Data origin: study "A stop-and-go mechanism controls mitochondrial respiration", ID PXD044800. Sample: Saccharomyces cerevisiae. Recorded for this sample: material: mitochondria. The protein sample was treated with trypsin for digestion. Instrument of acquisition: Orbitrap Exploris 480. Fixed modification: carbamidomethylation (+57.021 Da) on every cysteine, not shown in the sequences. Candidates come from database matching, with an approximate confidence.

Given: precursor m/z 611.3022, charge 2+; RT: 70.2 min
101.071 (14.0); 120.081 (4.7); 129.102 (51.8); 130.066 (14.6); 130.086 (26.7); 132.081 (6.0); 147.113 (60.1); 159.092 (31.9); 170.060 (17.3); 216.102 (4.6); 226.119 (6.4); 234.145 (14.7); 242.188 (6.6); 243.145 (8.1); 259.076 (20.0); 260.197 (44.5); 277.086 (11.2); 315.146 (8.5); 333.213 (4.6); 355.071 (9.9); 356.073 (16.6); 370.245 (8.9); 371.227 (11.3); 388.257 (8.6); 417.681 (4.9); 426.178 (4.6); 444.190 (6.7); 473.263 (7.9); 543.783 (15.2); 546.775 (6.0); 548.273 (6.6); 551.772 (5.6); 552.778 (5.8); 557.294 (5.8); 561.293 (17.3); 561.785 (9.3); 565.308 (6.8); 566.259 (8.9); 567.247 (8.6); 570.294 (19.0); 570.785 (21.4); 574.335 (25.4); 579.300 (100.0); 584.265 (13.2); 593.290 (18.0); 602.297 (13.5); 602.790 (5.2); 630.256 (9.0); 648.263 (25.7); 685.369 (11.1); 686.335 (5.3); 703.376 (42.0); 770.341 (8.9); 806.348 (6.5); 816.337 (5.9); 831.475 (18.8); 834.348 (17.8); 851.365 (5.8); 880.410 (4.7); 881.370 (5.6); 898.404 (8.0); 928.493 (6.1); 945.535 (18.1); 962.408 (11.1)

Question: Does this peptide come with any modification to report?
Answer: Yes, this peptide carries formylation on the N-terminus and oxidation on M2.

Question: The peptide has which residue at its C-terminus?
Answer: Residue: lysine (K).

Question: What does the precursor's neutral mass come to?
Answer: Multiplying (m/z − 1.00728) by 2 gives a neutral mass of 1220.590 Da.

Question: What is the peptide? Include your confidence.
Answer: [+27.9949]-TM[+15.9949]NKEWQLK
Match probability: 0.90

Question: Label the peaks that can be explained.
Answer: imm Q = 101.071 | y1-18 = 129.102 | y1-17 = 130.086 | y1 = 147.113 | imm W = 159.092 | y2-18 = 242.188 | internal NK = 243.145 | b2-18 = 259.076 | y2 = 260.197 | b2 = 277.086 | internal WQ = 315.146 | y3-18 = 370.245 | y3-17 = 371.227 | y3 = 388.257 | b6^2 = 417.681 | internal EWQ-18 = 426.178 | internal EWQ = 444.190 | y7^2 = 473.263 | y8^2 = 546.775 | y4 = 574.335 | precursor-64^2 = 579.300 | b5-64 = 584.265 | precursor-18^2 = 602.297 | precursor-17^2 = 602.790 | b5-18 = 630.256 | b5 = 648.263 | y5-18 = 685.369 | y5 = 703.376 | a6 = 806.348 | b6-18 = 816.337 | y6 = 831.475 | b6 = 834.348 | b7-64 = 898.404 | y7-17 = 928.493 | b7 = 962.408